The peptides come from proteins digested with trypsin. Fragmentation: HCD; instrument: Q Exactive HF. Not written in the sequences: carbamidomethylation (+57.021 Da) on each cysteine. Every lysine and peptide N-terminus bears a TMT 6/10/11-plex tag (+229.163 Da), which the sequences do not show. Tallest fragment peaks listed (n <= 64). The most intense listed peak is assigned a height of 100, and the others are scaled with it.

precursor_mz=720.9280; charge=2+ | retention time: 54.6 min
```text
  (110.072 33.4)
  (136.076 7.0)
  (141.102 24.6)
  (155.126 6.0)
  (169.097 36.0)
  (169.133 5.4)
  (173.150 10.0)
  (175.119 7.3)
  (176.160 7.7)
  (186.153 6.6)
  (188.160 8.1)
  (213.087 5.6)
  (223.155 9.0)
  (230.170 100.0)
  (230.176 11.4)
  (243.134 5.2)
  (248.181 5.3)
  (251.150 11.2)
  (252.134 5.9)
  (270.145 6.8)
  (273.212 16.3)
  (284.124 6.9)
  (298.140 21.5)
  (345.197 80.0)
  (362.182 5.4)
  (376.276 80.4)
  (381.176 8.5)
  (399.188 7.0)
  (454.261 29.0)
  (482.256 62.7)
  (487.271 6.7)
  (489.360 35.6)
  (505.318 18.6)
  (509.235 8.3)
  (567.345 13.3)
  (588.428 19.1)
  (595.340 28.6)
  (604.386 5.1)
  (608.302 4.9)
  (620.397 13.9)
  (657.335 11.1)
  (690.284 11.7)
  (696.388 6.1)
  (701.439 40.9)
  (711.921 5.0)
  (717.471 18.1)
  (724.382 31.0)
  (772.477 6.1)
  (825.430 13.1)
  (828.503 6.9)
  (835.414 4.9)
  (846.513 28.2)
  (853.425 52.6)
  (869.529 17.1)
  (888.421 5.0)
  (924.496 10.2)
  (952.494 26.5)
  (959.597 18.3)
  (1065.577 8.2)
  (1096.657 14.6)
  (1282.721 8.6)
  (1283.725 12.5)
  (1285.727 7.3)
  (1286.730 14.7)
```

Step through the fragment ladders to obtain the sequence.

Precursor: m/z 720.9280; charge: 2+; neutral mass: 1439.841 Da.

y ladder (C-terminus first), start = water + proton (19.018):
y1 376.276: +357.258 = K(+229.16)
y2 489.360: +113.084 = L/I
y3 588.428: +99.068 = V
y4 717.471: +129.043 = E
y5 846.513: +129.042 = E
y6 959.597: +113.084 = L/I
y7 1096.657: +137.060 = H
Going from the last y ion to the whole peptide (MH+): 344.19 = D with the terminal +229.16

Start at 1.007 (a proton) and follow the b series from the N-terminus:
b1 345.197: +344.190 = D with the terminal +229.16
b2 482.256: +137.059 = H
b3 595.340: +113.084 = L/I
b4 724.382: +129.042 = E
b5 853.425: +129.043 = E
b6 952.494: +99.069 = V
b7 1065.577: +113.083 = L/I
Going from the last b ion to the whole peptide (MH+ minus water): 357.26 = K(+229.16)

For the matched peptide, DHLEEVLK, the calculated mass is 1439.839 Da. The steps do not tell L from I, so the letters chosen there are not shown by the ladders.

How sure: 99%
Assignments: 230.17 = intact tag | 376.28 = y1+ | 345.20 = b1+ | 482.26 = b2+ | 853.43 = b5+ | 489.36 = y2+ | 110.07 = H immonium | 724.38 = b4+ | 454.26 = a2+ | 595.34 = b3+ | 846.51 = y5+ | 952.49 = b6+ | 588.43 = y3+ | 959.60 = y6+ | 717.47 = y4+ | 1096.66 = y7+ | 567.35 = a3+ | 825.43 = a5+ | 251.15 = int HL | 924.50 = a6+ | 223.16 = int HL-CO | 509.24 = int HLEE | 1065.58 = b7+ | 828.50 = y5-H2O+ | 696.39 = a4+ | 243.13 = int LE | 711.92 = parent-H2O++ | 835.41 = b5-H2O+